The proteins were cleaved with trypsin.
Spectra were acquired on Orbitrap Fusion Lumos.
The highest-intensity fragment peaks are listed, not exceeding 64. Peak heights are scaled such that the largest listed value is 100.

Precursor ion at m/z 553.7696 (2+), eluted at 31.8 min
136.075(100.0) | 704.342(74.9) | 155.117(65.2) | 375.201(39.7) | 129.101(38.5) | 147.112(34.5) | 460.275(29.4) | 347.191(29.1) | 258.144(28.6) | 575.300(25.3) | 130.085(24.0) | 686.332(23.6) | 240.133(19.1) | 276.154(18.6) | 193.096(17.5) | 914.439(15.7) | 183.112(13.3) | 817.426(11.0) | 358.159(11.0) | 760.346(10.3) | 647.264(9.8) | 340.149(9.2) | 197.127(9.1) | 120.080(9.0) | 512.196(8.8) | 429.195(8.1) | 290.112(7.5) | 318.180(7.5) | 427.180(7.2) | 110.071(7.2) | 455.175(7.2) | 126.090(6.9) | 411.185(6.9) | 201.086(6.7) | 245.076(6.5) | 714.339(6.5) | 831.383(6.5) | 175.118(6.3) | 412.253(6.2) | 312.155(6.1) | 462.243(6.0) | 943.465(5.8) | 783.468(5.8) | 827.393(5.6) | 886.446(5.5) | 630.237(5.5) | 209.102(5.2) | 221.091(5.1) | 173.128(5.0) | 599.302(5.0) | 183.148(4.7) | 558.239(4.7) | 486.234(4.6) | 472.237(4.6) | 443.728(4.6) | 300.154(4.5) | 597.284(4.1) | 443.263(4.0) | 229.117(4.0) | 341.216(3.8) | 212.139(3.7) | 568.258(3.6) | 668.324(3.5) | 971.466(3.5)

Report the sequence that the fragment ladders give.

Precursor: m/z 553.7696; charge: 2+; neutral mass: 1105.525 Da.

Beginning at water plus a proton (19.018), read the y ions from the C-terminus:
y1 147.112: +128.094 = K
y2 276.154: +129.042 = E
y3 347.191: +71.037 = A
y4 460.275: +113.084 = L/I
y5 575.300: +115.025 = D
y6 704.342: +129.042 = E
y7 817.426: +113.084 = L/I
y8 886.446: +69.020 = S(-18.01)
How far from the last y ion to MH+? 220.09 = possibly G + Y (order not shown)

b ions read from the N-terminal end; the starting point is a proton (1.007):
b2 221.091: +220.084 = possibly G + Y (order not shown)
b3 290.112: +69.021 = S(-18.01)
b ion 647.264: +357.152 = residues not identified by this step
b ion 760.346: +113.082 = L/I
b ion 831.383: +71.037 = A
Last b ion to MH+ minus water: 257.14 = possibly E + K, or R + T (order not shown)

Putting the steps together: [gap 220.084]S(-18.01)LEDLAEK. This is not a full sequence. L = Leu or Ile.

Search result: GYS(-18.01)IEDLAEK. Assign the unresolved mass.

220.084 Da is GY, whose residues add up to 220.085.
Peptide mass: 1105.529 Da (calculated).

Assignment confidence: fairly confident, 85%
Peak labels: 129.101 [y1-H2O]; 130.085 [y1-NH3]; 136.075 [immonium Y]; 147.112 [y1]; 155.117 [int S(-18.01)I-CO]; 183.112 [int S(-18.01)I]; 193.096 [a2]; 201.086 [int AE]; 221.091 [b2]; 229.117 [int DL]; 245.076 [int ED]; 258.144 [y2-H2O]; 276.154 [y2]; 290.112 [b3]; 300.154 [int DLA]; 312.155 [int S(-18.01)IE]; 340.149 [int IED-H2O]; 347.191 [y3]; 358.159 [int IED]; 427.180 [int S(-18.01)IED]; 429.195 [int EDLA]; 443.728 [y8(2+)]; 460.275 [y4]; 575.300 [y5]; 647.264 [b6]; 686.332 [y6-H2O]; 704.342 [y6]; 760.346 [b7]; 817.426 [y7]; 831.383 [b8]; 886.446 [y8]